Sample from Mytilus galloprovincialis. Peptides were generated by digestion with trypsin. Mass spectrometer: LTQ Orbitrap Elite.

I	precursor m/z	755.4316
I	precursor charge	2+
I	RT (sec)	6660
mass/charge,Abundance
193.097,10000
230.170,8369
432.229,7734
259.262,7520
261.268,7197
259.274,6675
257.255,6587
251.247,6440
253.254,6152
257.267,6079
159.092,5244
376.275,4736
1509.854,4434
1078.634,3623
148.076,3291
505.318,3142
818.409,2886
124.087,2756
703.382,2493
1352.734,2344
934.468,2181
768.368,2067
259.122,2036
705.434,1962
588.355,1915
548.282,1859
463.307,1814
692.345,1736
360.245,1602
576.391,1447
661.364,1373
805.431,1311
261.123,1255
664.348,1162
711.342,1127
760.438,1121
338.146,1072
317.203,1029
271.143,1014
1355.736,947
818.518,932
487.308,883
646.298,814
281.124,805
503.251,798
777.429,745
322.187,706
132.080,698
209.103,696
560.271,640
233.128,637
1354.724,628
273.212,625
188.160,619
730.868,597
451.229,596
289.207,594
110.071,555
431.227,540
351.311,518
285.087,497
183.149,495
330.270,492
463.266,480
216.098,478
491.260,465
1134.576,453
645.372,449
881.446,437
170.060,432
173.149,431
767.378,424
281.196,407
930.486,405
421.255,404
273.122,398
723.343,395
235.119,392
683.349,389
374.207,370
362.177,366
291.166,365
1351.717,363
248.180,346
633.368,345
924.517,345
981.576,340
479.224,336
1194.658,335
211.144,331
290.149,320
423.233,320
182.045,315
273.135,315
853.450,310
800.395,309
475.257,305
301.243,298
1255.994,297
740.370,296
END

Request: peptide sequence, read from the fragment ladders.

The precursor sits at m/z 755.4316 with charge 2+, so the neutral mass is 1508.849 Da.

y ions, from the C-terminus, starting at water plus a proton (19.018):
y1 376.275: +357.257 = K(+229.16)
y2 463.307: +87.032 = S
y3 576.391: +113.084 = L/I
y4 705.434: +129.043 = E
y5 818.518: +113.084 = L/I
y6 981.576: +163.058 = Y
y7 1078.634: +97.058 = P
Taking the last y ion from MH+ leaves 431.22 = a gap consistent with A + M, or D + S, after taking off the terminal +229.16

b series, N-terminal residue first, counted from a proton (1.007):
b1 317.203: +316.196 = S with the terminal +229.16
b2 432.229: +115.026 = D
b4 692.345: +260.116 = a gap consistent with L/I + M(+15.99), or P + Y
b5 805.431: +113.086 = L/I
b6 934.468: +129.037 = E
Step from the last b ion to MH+ less water: 557.38 = an unresolved gap

We match the spectrum to (tmt)-SDPYIEISK(tmt), calculated mass 1508.849 Da. The ladders do not distinguish L from I.

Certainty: very strong, 99%
Fragment annotation: 376.275 = y1+ +K(tmt), 463.307 = y2+ +S, 576.391 = y3+ +I, 705.434 = y4+ +E, 818.518 = y5+ +I, 981.576 = y6+ +Y, 1078.634 = y7+ +P, 317.203 = b1+ +(tmt)-S, 432.229 = b2+ +D, 692.345 = b4+ +PY, 805.431 = b5+ +I, 934.468 = b6+ +E, 289.207 = a1+, 664.348 = a4+, 777.429 = a5+, 1509.854 = p+, 230.170 = tag ion